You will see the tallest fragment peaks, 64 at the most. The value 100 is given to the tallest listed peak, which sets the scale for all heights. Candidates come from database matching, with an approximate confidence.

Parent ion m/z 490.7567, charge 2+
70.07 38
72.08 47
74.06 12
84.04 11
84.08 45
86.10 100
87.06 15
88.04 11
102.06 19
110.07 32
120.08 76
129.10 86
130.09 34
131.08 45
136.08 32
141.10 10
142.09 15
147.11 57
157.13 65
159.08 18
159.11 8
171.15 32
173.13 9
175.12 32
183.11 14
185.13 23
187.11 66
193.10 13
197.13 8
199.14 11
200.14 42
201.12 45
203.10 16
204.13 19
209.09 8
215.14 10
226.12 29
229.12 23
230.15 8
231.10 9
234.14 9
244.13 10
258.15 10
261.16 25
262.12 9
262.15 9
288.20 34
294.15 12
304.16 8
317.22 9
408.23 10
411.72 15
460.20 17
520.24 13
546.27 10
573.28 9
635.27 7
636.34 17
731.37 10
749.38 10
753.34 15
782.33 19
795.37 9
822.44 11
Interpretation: SAK(+58.01)DLFNK
Reliability: 0.75
Other contenders: something unlisted 0.25
Annotated peaks: imm. L/I at 86.10, y1-H2O at 129.10, imm. F at 120.08, y1 at 147.11, a2 at 131.08, imm. K-NH3 at 84.08, y1-NH3 at 130.09, y2 at 261.16, b2 at 159.08, b4 at 460.20, y5 at 636.34, imm. N at 87.06, y6(2+) at 411.72, imm. D at 88.04, y6 at 822.44, y3 at 408.23, y2-NH3 at 244.13, b5 at 573.28

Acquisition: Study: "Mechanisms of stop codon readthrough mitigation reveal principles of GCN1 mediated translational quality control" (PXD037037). The study's record names Caenorhabditis elegans and Homo sapiens. Protease used: trypsin. Spectra were recorded on Q Exactive HF using HCD fragmentation.